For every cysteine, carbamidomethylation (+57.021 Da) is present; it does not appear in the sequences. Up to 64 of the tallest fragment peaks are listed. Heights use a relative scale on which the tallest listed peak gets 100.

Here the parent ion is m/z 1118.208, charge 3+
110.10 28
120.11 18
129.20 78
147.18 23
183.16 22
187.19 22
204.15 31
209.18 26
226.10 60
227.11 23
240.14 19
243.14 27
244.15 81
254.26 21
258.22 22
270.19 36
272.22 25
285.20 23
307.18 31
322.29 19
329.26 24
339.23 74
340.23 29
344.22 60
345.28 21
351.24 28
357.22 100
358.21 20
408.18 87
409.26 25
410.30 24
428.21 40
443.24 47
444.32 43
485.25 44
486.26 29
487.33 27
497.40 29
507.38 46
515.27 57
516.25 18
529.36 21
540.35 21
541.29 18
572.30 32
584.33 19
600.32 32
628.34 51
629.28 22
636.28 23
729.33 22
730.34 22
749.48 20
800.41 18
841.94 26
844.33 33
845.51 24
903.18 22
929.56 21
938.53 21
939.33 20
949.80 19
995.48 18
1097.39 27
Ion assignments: {"H immonium": 110.10, "y1-18": 129.20, "y1": 147.18, "y2": 204.15, "b2-18": 226.10, "b2": 244.15, "y5(2+)": 254.26, "b5(2+)": 258.22, "a3": 329.26, "b3-18": 339.23, "y3": 351.24, "b3": 357.22, "b3 13C": 358.21, "y4": 408.18, "y4 13C": 409.26, "y5": 507.38, "b5": 515.27, "b5 13C": 516.25, "b6": 628.34, "b6 13C": 629.28, "y6": 636.28, "b7": 729.33, "y7": 749.48, "b8": 844.33, "b16(2+) or y17-18(2+)": 903.18, "b17-18(2+)": 929.56, "b17(2+)": 938.53, "b26(3+)": 949.80}
Top hit: DKLSAITDWSAENVHHAIQATADELEVGM[Oxidation]GK
Est. probability: 0.99
Calculated monoisotopic mass: 3351.6041 Da; Matched intensity: 52%; Bonds covered: 14 of 30; Precursor neutral mass: 3351.602 Da; Order taken from the database: D1-K2, S4-A5, W9-A17, I18-E24

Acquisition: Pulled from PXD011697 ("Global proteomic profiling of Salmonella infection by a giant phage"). Organism of origin: Salmonella phage SPN3US. The sample: material: cells; medium: M9CA medium with glucose. Protease: trypsin. MS/MS acquired on Orbitrap Fusion Lumos. Fragment tolerance: 0.5 m/z.